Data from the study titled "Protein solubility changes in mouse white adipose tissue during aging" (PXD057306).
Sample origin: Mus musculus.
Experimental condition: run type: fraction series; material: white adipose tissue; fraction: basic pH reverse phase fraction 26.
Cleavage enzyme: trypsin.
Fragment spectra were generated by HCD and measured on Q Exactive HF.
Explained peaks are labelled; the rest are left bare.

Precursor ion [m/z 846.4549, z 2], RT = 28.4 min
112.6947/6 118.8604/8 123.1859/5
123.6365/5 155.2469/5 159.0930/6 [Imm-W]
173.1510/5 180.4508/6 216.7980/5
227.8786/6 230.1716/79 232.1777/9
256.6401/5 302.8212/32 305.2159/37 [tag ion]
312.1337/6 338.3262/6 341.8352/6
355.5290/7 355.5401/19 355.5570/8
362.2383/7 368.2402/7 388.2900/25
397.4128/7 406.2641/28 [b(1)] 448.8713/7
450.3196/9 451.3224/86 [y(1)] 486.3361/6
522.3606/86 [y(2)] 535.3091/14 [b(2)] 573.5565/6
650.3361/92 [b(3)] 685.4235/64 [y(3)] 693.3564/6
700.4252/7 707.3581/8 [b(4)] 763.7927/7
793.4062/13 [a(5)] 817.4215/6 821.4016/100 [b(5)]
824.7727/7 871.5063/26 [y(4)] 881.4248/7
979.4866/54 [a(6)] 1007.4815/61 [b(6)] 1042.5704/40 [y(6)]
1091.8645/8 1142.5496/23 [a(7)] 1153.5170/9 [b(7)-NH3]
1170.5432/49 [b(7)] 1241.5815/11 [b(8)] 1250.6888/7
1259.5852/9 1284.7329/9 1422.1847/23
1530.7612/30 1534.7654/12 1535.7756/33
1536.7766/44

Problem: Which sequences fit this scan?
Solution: (+304.21)-TEDGNWYAK(+304.21)
Confidence: 0.99

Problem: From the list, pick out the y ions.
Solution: y1, y2, y3, y4 and y6.